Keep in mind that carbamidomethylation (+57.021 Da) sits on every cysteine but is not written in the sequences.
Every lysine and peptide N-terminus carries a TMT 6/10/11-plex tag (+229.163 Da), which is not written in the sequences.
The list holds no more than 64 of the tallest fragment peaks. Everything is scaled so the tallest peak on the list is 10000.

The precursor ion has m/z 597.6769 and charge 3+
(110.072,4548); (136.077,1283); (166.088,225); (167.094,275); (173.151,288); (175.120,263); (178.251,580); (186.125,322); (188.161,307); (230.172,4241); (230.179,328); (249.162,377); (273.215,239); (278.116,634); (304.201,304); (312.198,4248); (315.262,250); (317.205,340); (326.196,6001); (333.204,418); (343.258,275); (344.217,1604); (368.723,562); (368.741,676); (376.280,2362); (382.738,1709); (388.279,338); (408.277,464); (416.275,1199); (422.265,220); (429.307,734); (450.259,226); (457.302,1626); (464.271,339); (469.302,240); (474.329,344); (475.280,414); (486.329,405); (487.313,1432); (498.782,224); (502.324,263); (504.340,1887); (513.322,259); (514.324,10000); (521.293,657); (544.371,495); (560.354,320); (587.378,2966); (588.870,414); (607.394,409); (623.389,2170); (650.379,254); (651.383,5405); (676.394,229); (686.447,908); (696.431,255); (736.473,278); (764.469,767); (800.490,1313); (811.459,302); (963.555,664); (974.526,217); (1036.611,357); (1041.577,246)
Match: NLGHLYNVM[+15.9949]QK
Match confidence: tentative, 55%
Other candidates: NLGHLYNM[+15.9949]VQK, tentative, 45%
Two adjacent residues could be the other way round.
Ions assigned, assuming the first: b3+ at 514.324 | b4++ at 326.196 | b4+ at 651.383 | imm(H) at 110.072 | whole tag at 230.172 | y3-CH4SO+ at 587.378 | y1+ at 376.280 | a4+ at 623.389 | y2+ at 504.340 | b5++ at 382.738 | b2+ at 457.302 | b1+ at 344.217 | y2-NH3+ at 487.313 | y5-CH4SO+ at 800.490 | imm(Y) at 136.077 | y4-CH4SO+ at 686.447 | b5+ at 764.469 | a2+ at 429.307 | y6-CH4SO+ at 963.555 | b7++ at 521.293 | YN internal at 278.116 | a3+ at 486.329 | b6++ at 464.271 | a5+ at 736.473 | b7+ at 1041.577

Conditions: Sample source (organism): Desulfitobacterium hafniense DCB-2. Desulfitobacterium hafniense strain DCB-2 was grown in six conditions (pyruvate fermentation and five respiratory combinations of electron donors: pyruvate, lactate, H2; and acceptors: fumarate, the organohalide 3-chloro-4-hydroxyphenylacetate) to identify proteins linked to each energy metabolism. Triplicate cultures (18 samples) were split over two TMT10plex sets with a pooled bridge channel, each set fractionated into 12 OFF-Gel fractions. The sample: strain: DCB-2; material: cells; extract: OFF-Gel peptide fraction; fraction: 12. Protease: trypsin. The fragmentation method was HCD, and the measurements were made on Orbitrap Fusion Lumos.